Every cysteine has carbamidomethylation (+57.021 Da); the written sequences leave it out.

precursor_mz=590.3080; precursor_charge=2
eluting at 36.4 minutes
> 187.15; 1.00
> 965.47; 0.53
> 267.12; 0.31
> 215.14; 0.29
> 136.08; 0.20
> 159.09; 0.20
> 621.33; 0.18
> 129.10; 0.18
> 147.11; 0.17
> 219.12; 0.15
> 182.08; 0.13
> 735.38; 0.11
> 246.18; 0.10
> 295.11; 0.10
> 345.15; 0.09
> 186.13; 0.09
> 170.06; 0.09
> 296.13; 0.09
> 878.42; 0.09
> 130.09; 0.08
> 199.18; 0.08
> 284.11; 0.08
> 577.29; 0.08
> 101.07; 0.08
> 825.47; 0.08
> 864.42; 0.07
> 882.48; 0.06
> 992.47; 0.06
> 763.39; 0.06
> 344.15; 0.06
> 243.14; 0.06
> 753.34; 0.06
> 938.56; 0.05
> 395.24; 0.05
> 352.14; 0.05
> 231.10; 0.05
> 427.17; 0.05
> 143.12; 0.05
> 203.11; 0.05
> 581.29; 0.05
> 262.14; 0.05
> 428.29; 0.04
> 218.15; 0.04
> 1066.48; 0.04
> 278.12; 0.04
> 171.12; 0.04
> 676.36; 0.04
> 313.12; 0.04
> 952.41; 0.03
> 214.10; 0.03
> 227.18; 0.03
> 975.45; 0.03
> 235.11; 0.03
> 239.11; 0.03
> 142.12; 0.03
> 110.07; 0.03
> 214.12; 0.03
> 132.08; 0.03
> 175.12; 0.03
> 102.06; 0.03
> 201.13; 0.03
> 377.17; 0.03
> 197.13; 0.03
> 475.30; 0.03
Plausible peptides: {"TITENPETFK": "high"}
Mods: none | Monoisotopic mass: 1178.5819 Da | Share of listed intensity explained: 46% | Cleavages seen: 6 of 9 | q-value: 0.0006 | Taxon: Carnobacterium maltaromaticum | Residues the ladder does not order: T1-I2, P6-E7, T8-F9
Annotation:
ion	m/z
immonium E	102.06
y1-18	129.10
y1-17	130.09
y1	147.11
a2	187.15
b2-18	197.13
internal TE-28	203.11
b2	215.14
internal TE	231.10
y3	395.24
y5	621.33
y6	735.38
y7	864.42
y8	965.47

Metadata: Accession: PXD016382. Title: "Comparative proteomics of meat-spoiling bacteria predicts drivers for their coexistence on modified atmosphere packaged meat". Conditions of this sample: material: bacterial cells; medium: meat simulation medium; time: exponential growth phase. The proteins underwent trypsin digestion. Instrument: Q Exactive HF-X; fragmentation: HCD.